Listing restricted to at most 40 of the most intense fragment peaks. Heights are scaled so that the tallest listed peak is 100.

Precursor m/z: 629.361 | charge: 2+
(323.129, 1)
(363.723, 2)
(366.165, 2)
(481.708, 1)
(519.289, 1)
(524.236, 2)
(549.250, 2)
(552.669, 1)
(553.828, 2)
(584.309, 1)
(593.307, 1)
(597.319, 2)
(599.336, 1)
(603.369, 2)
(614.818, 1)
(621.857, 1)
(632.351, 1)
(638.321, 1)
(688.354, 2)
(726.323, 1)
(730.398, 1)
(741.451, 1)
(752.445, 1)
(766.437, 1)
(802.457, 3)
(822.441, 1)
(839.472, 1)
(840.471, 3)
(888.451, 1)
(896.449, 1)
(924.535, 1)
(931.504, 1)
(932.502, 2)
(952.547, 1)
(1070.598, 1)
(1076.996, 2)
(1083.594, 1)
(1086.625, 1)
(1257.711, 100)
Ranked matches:
* (+57.02)-LREQALALMR [speculative]
Precursor neutral mass: 1256.707 Da
Peak identities:
precursor 1257.71
y(7) 802.46
y(5) 603.37
b(5)-NH3 638.32
b(7) 839.47
b(8) 952.55
b(4) 584.31
y(8) 931.50
y(9)-NH3 1070.60
b(9) 1083.59
b(7)-NH3 822.44

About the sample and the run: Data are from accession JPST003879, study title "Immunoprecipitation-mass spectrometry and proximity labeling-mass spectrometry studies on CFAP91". This sample is of Mus musculus origin. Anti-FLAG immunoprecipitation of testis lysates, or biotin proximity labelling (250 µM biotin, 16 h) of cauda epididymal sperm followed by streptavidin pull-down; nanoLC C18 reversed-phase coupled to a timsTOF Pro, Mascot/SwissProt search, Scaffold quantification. Conditions of this sample: method: nanoLC-MS/MS, timsTOF Pro. Digestion of the proteins employed trypsin.